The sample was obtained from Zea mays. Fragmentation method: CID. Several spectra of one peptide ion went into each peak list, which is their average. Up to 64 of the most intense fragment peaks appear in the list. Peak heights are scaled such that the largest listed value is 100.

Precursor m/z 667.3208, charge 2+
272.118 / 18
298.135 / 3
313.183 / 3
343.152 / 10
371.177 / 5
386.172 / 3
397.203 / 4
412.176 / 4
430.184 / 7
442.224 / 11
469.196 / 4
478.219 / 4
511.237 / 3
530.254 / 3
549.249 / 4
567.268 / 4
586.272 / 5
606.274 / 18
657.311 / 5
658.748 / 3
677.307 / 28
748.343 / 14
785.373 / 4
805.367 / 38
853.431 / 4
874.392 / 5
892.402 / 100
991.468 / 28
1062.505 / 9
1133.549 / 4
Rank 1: AEAAVSGAAGASESR - 99%
PTMs: none; Chemical formula: C52H88N18O23; Calculated mass: 1332.6270 Da; Matched intensity: 88%; Bonds covered: 10 of 14
Peak identities:
mz,ion
478.219,y4
549.249,y5
606.274,y6
677.307,y7
748.343,y8
805.367,y9
892.402,y10
991.468,y11
1062.505,y12
1133.549,y13
567.268,y13(2+)
272.118,b3
343.152,b4
442.224,b5
586.272,b7
657.311,b8
785.373,b10
874.392,y10-H2O
511.237,b6-H2O